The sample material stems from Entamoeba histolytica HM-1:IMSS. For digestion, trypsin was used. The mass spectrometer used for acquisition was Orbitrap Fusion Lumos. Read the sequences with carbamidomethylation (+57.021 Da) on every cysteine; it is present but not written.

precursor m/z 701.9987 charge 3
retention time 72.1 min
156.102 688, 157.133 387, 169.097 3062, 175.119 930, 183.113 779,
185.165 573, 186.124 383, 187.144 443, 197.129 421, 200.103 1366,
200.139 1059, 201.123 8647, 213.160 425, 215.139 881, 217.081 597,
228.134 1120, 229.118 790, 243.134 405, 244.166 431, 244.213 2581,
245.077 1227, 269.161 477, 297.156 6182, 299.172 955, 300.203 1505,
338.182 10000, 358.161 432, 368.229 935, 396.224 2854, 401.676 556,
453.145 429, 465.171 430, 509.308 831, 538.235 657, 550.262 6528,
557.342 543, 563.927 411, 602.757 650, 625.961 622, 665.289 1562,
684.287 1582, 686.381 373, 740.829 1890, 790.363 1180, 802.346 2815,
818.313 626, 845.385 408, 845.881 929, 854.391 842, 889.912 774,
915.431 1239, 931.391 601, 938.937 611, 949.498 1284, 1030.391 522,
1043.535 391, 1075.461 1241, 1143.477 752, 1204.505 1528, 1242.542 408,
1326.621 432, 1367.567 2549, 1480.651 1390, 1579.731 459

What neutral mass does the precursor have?
2102.974 Da, the result of (m/z minus 1.00728) times 3.

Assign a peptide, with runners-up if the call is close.
DIPAQVIYECIHDPDYR
Confidence in the match: almost certain, 99%
Close rivals: none in contention

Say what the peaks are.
{"y1": 175.119, "y2": 338.182, "y4": 550.262, "y5": 665.289, "y6": 802.346, "y6++": 401.676, "y7": 915.431, "y8": 1075.461, "y8++": 538.235, "y9": 1204.505, "y9++": 602.757, "y10": 1367.567, "y10++": 684.287, "y11": 1480.651, "y11++": 740.829, "y12": 1579.731, "y12++": 790.363, "y13++": 854.391, "y14++": 889.912, "y15+++": 625.961, "b2": 229.118, "y13-H2O++": 845.385, "y13-NH3++": 845.881, "a2": 201.123, "int PA": 169.097, "int VI-CO": 185.165, "int AQ": 200.103, "int QV-CO": 200.139, "int VI": 213.160, "int QV": 228.134, "int PAQ": 297.156, "int AQV": 299.172, "int PAQV": 396.224, "int YEC": 453.145, "int HDPD": 465.171, "int PAQVI": 509.308}